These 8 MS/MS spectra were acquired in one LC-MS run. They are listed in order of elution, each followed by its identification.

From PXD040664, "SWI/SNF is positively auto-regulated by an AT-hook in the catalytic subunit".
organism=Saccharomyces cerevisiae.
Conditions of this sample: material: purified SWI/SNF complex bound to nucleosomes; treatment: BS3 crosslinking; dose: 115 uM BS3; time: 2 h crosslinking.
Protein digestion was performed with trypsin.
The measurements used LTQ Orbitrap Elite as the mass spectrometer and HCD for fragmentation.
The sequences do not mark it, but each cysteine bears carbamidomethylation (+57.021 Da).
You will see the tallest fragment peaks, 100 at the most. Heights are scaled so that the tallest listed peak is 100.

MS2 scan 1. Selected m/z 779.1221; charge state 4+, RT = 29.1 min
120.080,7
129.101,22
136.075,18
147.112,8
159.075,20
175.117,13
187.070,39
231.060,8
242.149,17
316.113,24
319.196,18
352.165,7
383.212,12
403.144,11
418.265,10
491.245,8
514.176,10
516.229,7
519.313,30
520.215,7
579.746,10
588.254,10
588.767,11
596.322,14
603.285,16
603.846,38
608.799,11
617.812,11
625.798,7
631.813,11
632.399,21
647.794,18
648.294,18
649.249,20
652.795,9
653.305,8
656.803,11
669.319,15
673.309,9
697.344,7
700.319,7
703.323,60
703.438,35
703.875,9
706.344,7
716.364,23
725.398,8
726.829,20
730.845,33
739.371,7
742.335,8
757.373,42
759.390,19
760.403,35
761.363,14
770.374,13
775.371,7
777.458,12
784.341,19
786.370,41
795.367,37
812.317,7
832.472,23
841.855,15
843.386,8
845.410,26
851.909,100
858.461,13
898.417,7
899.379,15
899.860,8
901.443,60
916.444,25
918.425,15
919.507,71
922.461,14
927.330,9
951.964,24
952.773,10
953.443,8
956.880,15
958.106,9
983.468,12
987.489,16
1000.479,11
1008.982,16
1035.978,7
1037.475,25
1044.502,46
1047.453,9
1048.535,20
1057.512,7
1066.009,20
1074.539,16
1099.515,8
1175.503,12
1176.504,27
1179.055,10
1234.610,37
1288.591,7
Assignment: IQKEEEPENNTVIEGVKEESQPDENTK
Estimated probability: 0.99
PTMs: none
Monoisotopic mass: 3112.4684 Da
Backbone bonds with an ion: 16 of 26
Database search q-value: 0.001
Protein's organism: Saccharomyces cerevisiae
Peaks accounted for: y1 = 147.11, y4 = 491.25, y6 = 703.32, y6++ = 352.17, y8 = 918.43, y9 = 1047.45, y10 = 1176.50, y11++ = 652.80, y13++ = 730.85, y14++ = 795.37, y15++ = 851.91, y16++ = 901.44, y17++ = 951.96, y18++ = 1008.98, y19++ = 1066.01, y21++ = 1179.06, y21+++ = 786.37, y25+++ = 958.11, b2 = 242.15, b6 = 757.37, b8 = 983.47, b11++ = 656.80, b12++ = 706.34, y1-H2O = 129.10, y5-H2O = 588.25, y10-H2O++ = 579.75, y15-NH3++ = 843.39, y18-NH3++ = 1000.48, b6-H2O = 739.37, b11-H2O++ = 647.79, b11-NH3++ = 648.29, KEEE internal = 516.23

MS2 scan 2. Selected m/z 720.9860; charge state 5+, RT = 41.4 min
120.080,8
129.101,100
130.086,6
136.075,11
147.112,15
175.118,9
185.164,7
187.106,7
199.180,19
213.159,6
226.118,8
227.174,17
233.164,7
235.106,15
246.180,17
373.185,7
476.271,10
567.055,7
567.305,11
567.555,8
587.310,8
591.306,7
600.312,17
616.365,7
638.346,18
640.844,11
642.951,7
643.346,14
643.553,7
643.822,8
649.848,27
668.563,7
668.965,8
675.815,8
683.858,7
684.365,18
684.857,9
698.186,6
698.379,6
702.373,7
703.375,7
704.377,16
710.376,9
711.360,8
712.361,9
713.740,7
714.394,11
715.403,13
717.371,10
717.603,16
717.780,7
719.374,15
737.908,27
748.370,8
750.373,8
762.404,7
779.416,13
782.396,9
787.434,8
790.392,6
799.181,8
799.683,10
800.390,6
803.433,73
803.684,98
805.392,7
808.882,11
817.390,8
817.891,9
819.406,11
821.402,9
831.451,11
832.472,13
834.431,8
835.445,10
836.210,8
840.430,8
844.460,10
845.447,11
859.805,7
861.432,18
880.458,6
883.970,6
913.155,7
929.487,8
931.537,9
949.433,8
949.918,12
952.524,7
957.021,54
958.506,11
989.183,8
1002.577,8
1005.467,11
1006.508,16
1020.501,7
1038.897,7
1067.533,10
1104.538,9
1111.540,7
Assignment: DFKPPYIYSHVNKVPQNVAGDKTAVKLDTEVK
Estimated probability: 0.99
PTMs: none
Monoisotopic mass: 3599.8988 Da
Backbone bonds with an ion: 19 of 31
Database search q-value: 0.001
Protein's organism: Saccharomyces cerevisiae
Peaks accounted for: y1 = 147.11, y2 = 246.18, y4 = 476.27, y5 = 591.31, y6 = 704.38, y7 = 832.47, y8 = 931.54, y9 = 1002.58, y11++ = 616.37, y13++ = 702.37, y14++ = 737.91, y15++ = 787.43, y16++ = 844.46, y18++ = 957.02, y18+++ = 638.35, y24+++ = 859.81, y30^5 = 668.56, b6 = 748.37, b7 = 861.43, b9 = 1111.54, y1-H2O = 129.10, y1-NH3 = 130.09, y16-H2O++ = 835.45, b3-H2O = 373.19, b8-H2O = 1006.51, a2 = 235.11, p-H2O^5 = 717.37, immonium F = 120.08, immonium Y = 136.08

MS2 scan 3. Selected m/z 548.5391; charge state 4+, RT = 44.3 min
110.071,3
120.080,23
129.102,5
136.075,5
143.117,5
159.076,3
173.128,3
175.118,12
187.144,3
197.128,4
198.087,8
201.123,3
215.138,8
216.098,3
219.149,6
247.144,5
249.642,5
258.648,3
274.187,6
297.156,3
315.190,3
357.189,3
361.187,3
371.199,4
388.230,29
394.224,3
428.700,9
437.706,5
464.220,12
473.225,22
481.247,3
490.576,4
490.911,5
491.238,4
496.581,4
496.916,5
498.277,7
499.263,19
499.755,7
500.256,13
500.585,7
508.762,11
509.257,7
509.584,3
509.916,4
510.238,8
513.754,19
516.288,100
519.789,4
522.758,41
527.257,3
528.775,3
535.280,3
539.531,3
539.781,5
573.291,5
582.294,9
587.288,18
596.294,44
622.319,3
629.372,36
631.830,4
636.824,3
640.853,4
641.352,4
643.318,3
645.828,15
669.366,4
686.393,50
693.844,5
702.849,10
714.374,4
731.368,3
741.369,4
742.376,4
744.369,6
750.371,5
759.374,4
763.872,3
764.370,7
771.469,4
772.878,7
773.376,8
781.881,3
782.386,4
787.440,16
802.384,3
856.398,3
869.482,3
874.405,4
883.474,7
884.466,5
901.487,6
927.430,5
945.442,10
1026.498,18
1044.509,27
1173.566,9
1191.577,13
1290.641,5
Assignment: ELEHLHDAVFVNTGLQNVR
Estimated probability: 0.99
PTMs: none
Monoisotopic mass: 2190.1182 Da
Backbone bonds with an ion: 14 of 18
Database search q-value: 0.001
Protein's organism: Saccharomyces cerevisiae
Peaks accounted for: y1 = 175.12, y2 = 274.19, y3 = 388.23, y4 = 516.29, y4++ = 258.65, y5 = 629.37, y5++ = 315.19, y6 = 686.39, y7 = 787.44, y7++ = 394.22, y8 = 901.49, b5 = 622.32, b6 = 759.37, b7 = 874.41, b7++ = 437.71, b8 = 945.44, b8++ = 473.23, b9 = 1044.51, b9++ = 522.76, b10 = 1191.58, b10++ = 596.29, b11 = 1290.64, b11++ = 645.83, b12++ = 702.85, b14++ = 781.88, y4-H2O = 498.28, y4-NH3 = 499.26, y6-NH3 = 669.37, y8-H2O = 883.47, b6-H2O = 741.37, b7-H2O = 856.40, b7-H2O++ = 428.70, b8-H2O = 927.43, b8-H2O++ = 464.22, b9-H2O = 1026.50, b9-H2O++ = 513.75, b10-H2O = 1173.57, b10-H2O++ = 587.29, b11-H2O++ = 636.82, b12-H2O++ = 693.84, b13-H2O++ = 744.37, b14-H2O++ = 772.88, b14-NH3++ = 773.38, a2 = 215.14, TG internal = 159.08, NT-H2O internal = 198.09, NT internal = 216.10, VF-CO internal = 219.15, VF internal = 247.14, FVN internal = 361.19, immonium H = 110.07, immonium F = 120.08, b14++ M+1 = 782.39

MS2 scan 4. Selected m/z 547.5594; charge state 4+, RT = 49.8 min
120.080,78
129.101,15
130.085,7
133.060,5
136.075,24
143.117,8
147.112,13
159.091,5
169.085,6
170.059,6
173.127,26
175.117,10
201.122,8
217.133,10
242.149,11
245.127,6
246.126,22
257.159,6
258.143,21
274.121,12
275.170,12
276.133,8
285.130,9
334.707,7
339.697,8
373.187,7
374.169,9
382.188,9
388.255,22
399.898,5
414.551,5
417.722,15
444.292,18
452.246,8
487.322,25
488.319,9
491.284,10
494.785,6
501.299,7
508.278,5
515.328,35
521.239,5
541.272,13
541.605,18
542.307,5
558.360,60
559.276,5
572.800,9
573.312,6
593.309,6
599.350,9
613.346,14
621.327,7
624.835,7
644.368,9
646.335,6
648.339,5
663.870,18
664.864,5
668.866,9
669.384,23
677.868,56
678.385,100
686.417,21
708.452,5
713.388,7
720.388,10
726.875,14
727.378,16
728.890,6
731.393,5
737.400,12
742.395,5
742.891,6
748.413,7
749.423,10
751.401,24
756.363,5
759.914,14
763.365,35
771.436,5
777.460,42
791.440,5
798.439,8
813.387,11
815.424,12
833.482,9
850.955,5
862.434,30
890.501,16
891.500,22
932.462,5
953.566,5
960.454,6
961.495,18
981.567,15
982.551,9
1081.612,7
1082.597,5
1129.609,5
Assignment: CLVNRKPIPFEFQAVIQK
Estimated probability: 0.99
PTMs: only the fixed ones
Monoisotopic mass: 2186.2034 Da
Backbone bonds with an ion: 12 of 17
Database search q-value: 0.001
Protein's organism: Saccharomyces cerevisiae
Peaks accounted for: y1 = 147.11, y2 = 275.17, y3 = 388.26, y4 = 487.32, y5 = 558.36, y6 = 686.42, y7 = 833.48, b2 = 274.12, b3 = 373.19, b6 = 771.44, b8 = 981.57, b8++ = 491.28, b10++ = 613.35, b11++ = 677.87, b11+++ = 452.25, b12++ = 751.40, b13++ = 815.42, b14++ = 850.96, y1-H2O = 129.10, y1-NH3 = 130.09, y2-H2O = 257.16, y2-NH3 = 258.14, y6-NH3 = 669.38, b11-H2O++ = 668.87, b12-H2O++ = 742.40, b12-NH3++ = 742.89, a2 = 246.13, a8 = 953.57, PFE internal = 374.17, PFEF internal = 521.24, immonium F = 120.08

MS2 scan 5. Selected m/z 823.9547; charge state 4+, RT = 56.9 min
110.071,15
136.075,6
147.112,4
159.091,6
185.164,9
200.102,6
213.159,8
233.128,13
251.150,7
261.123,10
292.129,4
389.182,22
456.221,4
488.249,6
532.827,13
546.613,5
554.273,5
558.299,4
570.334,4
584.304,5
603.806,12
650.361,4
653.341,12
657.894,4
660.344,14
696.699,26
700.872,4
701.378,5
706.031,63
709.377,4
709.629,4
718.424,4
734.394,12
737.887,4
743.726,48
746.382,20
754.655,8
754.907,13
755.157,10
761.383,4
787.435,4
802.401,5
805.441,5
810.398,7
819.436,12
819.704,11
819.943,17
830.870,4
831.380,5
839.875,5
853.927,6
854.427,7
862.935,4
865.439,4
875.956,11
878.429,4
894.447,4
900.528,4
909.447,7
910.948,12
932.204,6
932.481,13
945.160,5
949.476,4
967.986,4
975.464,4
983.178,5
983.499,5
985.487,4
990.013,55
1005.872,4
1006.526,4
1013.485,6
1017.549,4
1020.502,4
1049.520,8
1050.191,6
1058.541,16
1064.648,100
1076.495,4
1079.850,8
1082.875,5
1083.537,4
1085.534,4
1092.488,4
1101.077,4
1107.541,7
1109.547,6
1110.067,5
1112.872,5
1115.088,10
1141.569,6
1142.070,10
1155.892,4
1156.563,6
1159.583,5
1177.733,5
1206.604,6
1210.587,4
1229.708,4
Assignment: SRPDRPKPVSPPCYIIDHIPGHSLLLSIK
Estimated probability: 0.90
PTMs: only the fixed ones
Monoisotopic mass: 3291.7914 Da
Backbone bonds with an ion: 10 of 28
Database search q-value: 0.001
Protein's organism: Saccharomyces cerevisiae
Peaks accounted for: y1 = 147.11, y10 = 1064.65, y10++ = 532.83, y11 = 1177.73, y12++ = 657.89, b4 = 456.22, b6 = 709.38, b13++ = 737.89, b14+++ = 546.61, b15++ = 875.96, b15+++ = 584.30, b17++ = 990.01, b17+++ = 660.34, b18++ = 1058.54, b18+++ = 706.03, b19++ = 1115.09, b19+++ = 743.73, b25+++ = 945.16, p-NH3++++ = 819.70, HI internal = 251.15, immonium H = 110.07, immonium Y = 136.08

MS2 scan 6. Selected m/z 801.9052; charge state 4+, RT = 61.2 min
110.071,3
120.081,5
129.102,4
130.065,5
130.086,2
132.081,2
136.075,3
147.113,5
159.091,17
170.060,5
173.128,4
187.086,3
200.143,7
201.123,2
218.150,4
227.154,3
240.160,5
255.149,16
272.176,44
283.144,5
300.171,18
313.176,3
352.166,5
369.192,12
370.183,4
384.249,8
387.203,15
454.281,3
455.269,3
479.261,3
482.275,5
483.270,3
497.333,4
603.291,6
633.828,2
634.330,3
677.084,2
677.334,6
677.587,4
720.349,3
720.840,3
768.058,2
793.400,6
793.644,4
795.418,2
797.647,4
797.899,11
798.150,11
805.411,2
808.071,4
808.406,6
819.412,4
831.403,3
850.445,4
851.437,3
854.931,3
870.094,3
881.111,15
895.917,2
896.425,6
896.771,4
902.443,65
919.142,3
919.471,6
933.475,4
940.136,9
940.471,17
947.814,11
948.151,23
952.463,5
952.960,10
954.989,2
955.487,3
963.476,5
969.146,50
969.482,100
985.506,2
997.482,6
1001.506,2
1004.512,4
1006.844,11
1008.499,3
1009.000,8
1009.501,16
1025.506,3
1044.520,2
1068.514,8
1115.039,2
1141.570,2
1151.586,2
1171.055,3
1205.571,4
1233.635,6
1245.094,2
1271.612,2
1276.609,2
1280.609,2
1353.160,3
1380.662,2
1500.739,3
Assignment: WLSLPGETRPLILCEYAHAM[Oxidation]GNSLGGFAK
Estimated probability: 0.99
PTMs: oxidation on M20
Monoisotopic mass: 3203.5896 Da
Backbone bonds with an ion: 14 of 28
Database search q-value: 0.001
Protein's organism: Escherichia coli
Peaks accounted for: y1 = 147.11, y2 = 218.15, y5 = 479.26, y9 = 850.45, y10 = 997.48, y11 = 1068.51, y12 = 1205.57, y12++ = 603.29, y13 = 1276.61, y22+++ = 808.07, y24+++ = 870.09, y25++ = 1353.16, y25+++ = 902.44, y26+++ = 940.14, y27+++ = 969.15, y28+++ = 1006.84, b2 = 300.17, b3 = 387.20, y1-H2O = 129.10, y1-NH3 = 130.09, y2-NH3 = 201.12, y10-CH4SO = 933.48, y11-CH4SO = 1004.51, y12-CH4SO = 1141.57, y19-H2O++ = 1025.51, b3-H2O = 369.19, b4-H2O = 482.28, a2 = 272.18, p-NH3++++ = 797.65, immonium H = 110.07, immonium F = 120.08, immonium Y = 136.08, immonium W = 159.09, p-NH3++++ M+1 = 797.90, p-NH3++++ M+2 = 798.15, y22+++ M+1 = 808.41, y26+++ M+1 = 940.47, y27+++ M+1 = 969.48

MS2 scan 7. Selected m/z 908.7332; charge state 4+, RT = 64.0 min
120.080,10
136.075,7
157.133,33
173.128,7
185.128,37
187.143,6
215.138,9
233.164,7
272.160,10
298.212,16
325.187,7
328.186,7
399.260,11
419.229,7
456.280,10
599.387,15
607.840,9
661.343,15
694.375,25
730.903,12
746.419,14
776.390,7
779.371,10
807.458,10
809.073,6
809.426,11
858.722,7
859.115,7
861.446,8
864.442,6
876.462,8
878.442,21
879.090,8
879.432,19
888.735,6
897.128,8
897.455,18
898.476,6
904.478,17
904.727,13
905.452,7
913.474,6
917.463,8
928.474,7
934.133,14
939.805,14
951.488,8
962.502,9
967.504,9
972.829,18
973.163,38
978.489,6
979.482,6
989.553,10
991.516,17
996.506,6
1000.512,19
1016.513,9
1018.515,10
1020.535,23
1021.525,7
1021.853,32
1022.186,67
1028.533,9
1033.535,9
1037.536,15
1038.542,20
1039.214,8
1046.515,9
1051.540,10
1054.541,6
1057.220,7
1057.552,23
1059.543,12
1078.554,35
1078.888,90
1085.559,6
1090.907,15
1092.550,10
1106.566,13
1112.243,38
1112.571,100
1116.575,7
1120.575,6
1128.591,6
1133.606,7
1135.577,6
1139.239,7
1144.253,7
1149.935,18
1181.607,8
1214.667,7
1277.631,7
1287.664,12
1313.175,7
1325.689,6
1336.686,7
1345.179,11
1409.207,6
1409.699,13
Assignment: ALLTGLFVQDNVNKDAVTDRLASVETDM[Oxidation]PLTLR
Estimated probability: 0.99
PTMs: oxidation on M28
Monoisotopic mass: 3630.8927 Da
Backbone bonds with an ion: 16 of 32
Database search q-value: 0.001
Protein's organism: Saccharomyces cerevisiae
Peaks accounted for: y5 = 599.39, y6 = 746.42, y7 = 861.45, y8 = 962.50, y11 = 1277.63, y14++ = 809.43, y16++ = 917.46, y23++ = 1287.66, y24++ = 1345.18, y24+++ = 897.13, y25++ = 1409.21, y25+++ = 939.81, y26+++ = 972.83, y27+++ = 1021.85, y28+++ = 1059.54, y29+++ = 1078.55, y30+++ = 1112.24, y31+++ = 1149.94, b2 = 185.13, b3 = 298.21, b4 = 399.26, b5 = 456.28, y19-NH3++ = 1051.54, y24-CH4SO++ = 1313.18, y24-NH3++ = 1336.69, b21-H2O++ = 1133.61, a2 = 157.13, p-NH3++++ = 904.48, LTG internal = 272.16, TGLF internal = 419.23, immonium F = 120.08, y24+++ M+1 = 897.46, p-NH3++++ M+1 = 904.73, y26+++ M+1 = 973.16, y27+++ M+1 = 1022.19, y29+++ M+1 = 1078.89, y30+++ M+1 = 1112.57, y25++ M+1 = 1409.70

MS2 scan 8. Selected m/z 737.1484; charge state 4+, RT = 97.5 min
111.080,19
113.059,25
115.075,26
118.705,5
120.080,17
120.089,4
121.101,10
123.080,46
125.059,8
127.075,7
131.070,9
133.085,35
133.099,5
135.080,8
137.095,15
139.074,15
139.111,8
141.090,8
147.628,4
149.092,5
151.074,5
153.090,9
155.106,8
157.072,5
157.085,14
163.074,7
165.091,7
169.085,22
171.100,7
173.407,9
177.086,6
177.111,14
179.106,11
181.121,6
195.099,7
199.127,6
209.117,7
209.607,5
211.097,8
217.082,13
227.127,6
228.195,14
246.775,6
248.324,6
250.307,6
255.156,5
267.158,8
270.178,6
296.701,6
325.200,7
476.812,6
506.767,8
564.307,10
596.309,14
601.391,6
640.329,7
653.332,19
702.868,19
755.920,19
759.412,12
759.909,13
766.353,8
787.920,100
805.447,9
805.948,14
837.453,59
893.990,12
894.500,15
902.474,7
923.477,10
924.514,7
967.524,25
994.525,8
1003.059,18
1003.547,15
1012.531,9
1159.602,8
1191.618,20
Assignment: SENPVLSTIAFLVGLVNPKTVQSM[Oxidation]TQR
Estimated probability: 0.90
PTMs: oxidation on M24
Monoisotopic mass: 2944.5692 Da
Backbone bonds with an ion: 12 of 26
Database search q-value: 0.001
Protein's organism: Saccharomyces cerevisiae
Peaks accounted for: y6 = 766.35, y10 = 1191.62, y10++ = 596.31, y11++ = 653.33, y12++ = 702.87, y13++ = 759.41, y14++ = 787.92, y15++ = 837.45, y16++ = 893.99, y17++ = 967.52, y18++ = 1003.06, b2 = 217.08, b6 = 640.33, b10 = 1012.53, b11 = 1159.60, y8-CH4SO = 902.47, y14-CH4SO++ = 755.92, b9-H2O = 923.48, b10-H2O = 994.53, immonium F = 120.08, y13++ M+1 = 759.91